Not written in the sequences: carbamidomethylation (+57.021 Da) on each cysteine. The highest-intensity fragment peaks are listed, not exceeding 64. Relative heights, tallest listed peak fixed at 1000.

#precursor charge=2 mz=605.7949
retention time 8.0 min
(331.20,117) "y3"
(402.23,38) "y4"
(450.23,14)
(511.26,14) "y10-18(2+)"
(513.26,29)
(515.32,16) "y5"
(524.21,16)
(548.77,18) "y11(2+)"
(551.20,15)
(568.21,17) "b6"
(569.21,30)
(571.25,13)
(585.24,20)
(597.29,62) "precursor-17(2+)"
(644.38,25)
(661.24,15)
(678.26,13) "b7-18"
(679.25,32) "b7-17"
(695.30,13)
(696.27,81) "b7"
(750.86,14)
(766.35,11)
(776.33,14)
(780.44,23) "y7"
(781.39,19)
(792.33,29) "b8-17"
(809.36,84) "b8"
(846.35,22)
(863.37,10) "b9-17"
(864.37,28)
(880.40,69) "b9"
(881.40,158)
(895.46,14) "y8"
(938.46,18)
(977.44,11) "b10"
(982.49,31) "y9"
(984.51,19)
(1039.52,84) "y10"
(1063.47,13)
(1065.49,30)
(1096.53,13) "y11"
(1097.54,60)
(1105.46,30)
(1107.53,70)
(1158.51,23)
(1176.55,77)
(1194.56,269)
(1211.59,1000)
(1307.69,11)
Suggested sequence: NGGSDHQIAPSK
ID confidence: high
PTMs: none; Error: +1.2 ppm; Explained intensity: 27%; Measured neutral mass: 1209.575 Da

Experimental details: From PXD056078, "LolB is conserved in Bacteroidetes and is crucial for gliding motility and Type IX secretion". organism=Flavobacterium johnsoniae. Enzymatic digestion was performed using trypsin. MS used: timsTOF Pro.